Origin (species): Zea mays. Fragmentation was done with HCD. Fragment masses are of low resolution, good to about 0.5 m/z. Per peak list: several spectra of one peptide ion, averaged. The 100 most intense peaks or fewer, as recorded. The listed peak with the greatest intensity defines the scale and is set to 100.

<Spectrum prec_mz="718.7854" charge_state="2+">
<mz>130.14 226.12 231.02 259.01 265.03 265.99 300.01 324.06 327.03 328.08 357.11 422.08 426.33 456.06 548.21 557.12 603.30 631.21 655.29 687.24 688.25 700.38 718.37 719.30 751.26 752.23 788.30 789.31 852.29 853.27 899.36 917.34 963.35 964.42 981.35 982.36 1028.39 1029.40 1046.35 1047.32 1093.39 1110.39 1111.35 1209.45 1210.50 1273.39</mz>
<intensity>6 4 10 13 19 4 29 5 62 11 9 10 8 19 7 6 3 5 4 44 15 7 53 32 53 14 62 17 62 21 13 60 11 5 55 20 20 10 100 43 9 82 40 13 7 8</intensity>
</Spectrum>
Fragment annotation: 751.26 -> y6+ | 852.29 -> y7+ +T | 981.35 -> y8+ +E | 1110.39 -> y9+ +E | 1273.39 -> y10+ +Y | 327.03 -> b2+ +YY | 456.06 -> b3+ +E | 963.35 -> y8-H2O+ | 1093.39 -> y9-NH3+ | 557.12 -> a4+ | 752.23 -> y6+ isotope | 853.27 -> y7+ isotope | 982.36 -> y8+ isotope | 1111.35 -> y9+ isotope
First choice: YYEETGM(ox)DEQR (confidence 0.99)
Elemental formula: C59H85N15O25S